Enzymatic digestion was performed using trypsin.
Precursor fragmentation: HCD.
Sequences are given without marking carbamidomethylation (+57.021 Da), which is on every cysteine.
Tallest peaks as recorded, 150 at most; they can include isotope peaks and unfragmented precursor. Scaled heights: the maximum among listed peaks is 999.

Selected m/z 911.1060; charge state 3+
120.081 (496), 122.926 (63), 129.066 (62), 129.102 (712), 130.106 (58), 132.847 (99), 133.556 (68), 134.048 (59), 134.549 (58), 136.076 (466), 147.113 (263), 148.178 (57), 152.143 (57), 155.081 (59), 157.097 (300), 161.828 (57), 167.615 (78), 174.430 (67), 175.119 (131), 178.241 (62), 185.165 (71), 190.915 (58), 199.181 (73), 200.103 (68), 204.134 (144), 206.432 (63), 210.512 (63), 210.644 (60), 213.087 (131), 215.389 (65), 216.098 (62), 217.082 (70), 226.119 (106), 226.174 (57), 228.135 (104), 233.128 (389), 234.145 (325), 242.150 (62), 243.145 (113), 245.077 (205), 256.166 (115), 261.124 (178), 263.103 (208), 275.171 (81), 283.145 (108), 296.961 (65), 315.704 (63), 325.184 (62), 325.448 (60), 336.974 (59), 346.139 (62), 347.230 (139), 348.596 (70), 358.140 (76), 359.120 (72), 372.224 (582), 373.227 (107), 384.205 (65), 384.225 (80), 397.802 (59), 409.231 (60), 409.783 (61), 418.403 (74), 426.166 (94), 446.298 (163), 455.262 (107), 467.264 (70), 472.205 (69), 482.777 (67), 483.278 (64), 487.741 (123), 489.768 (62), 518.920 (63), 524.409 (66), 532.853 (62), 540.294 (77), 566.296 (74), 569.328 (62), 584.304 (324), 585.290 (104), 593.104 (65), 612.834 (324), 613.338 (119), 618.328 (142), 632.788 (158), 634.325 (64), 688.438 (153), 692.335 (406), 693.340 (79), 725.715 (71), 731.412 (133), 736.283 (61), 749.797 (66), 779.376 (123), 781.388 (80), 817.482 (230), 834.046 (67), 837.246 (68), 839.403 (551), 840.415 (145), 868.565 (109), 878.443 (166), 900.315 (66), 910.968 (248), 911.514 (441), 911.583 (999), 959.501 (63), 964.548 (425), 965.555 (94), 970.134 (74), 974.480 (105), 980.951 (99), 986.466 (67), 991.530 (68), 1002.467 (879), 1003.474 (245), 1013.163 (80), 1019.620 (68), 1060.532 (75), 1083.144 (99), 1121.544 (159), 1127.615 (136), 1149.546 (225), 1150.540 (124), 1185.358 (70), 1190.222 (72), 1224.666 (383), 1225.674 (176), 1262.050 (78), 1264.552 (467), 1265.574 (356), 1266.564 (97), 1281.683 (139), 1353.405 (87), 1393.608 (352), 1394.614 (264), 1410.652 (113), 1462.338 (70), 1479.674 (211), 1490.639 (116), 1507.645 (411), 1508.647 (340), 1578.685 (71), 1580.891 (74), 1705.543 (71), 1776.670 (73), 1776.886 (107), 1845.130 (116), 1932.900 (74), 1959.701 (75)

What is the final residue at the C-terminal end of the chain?
That is lysine (K).

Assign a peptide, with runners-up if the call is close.
1) SGYRIDFYFDENPYFENKVLSK: 0.99

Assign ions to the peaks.
* 120.081 = Imm-F
* 129.102 = y(1)-H2O
* 130.106 = y(1)-H2O isotope
* 136.076 = Imm-Y
* 147.113 = y(1)
* 217.082 = int(DE-CO)
* 233.128 = int(PY-CO)
* 234.145 = y(2)
* 243.145 = int(NK)
* 245.077 = int(DE)
* 261.124 = int(PY)
* 263.103 = int(DF)
* 347.230 = y(3)
* 359.120 = int(DEN)
* 426.166 = int(DFY)
* 446.298 = y(4)
* 482.777 = y(8)²⁺
* 483.278 = y(8)²⁺ isotope
* 612.834 = y(10)²⁺
* 613.338 = y(10)²⁺ isotope
* 632.788 = b(10)²⁺
* 688.438 = y(6)
* 692.335 = b(6)
* 693.340 = b(6) isotope
* 779.376 = int(PYFENK)
* 817.482 = y(7)
* 839.403 = b(7)
* 964.548 = y(8)
* 965.555 = y(8) isotope
* 974.480 = a(8)
* 1002.467 = b(8)
* 1003.474 = b(8) isotope
* 1121.544 = a(9)
* 1127.615 = y(9)
* 1149.546 = b(9)
* 1150.540 = b(9) isotope
* 1224.666 = y(10)
* 1225.674 = y(10) isotope
* 1264.552 = b(10)
* 1393.608 = b(11)
* 1394.614 = b(11) isotope
* 1490.639 = b(12)-NH3
* 1507.645 = b(12)
* 1508.647 = b(12) isotope

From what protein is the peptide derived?
Protein SET (SET, Q01105), residues 133 to 154.